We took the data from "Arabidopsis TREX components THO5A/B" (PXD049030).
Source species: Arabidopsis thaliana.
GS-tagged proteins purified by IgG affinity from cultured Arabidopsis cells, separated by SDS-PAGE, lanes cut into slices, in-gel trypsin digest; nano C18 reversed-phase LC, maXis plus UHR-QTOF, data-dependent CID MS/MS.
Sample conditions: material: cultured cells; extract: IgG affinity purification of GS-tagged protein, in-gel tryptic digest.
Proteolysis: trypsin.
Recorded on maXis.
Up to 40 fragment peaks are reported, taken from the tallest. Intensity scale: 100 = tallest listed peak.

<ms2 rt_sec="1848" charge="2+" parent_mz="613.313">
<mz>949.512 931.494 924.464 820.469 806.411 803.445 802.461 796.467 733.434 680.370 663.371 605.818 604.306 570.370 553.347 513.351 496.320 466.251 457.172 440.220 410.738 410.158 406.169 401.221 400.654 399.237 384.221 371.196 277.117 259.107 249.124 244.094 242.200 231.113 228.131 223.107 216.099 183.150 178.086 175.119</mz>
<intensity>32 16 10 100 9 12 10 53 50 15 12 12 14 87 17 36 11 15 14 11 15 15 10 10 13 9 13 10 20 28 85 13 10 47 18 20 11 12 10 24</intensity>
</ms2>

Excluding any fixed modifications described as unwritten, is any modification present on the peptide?
No modifications to list.

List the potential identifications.
EFESYGPIKR (confidence 0.99)

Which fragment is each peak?
y1 175.119
a2 249.124
b2-18 259.107
b2 277.117
y7^2+ 410.738
y8-18^2+ 466.251
y4-17 496.320
y4 513.351
y5-17 553.347
y5 570.370
precursor-18^2+ 604.306
y6 733.434
y7-18 802.461
y7-17 803.445
y7 820.469
y8-18 931.494
y8 949.512

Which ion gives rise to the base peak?
mz=820.469; ion=y7; description=the last 7 residues (SYGPIKR), charge 1+

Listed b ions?
b2.

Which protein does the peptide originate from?
U1 small nuclear ribonucleoprotein 70 kDa (RNU1, Q42404), residues 157 to 166; number of other genes with the same peptide: 2.

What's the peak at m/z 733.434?
Ion: y6. m/z: 733.434. Corresponds to the last 6 residues (YGPIKR), charge 1+.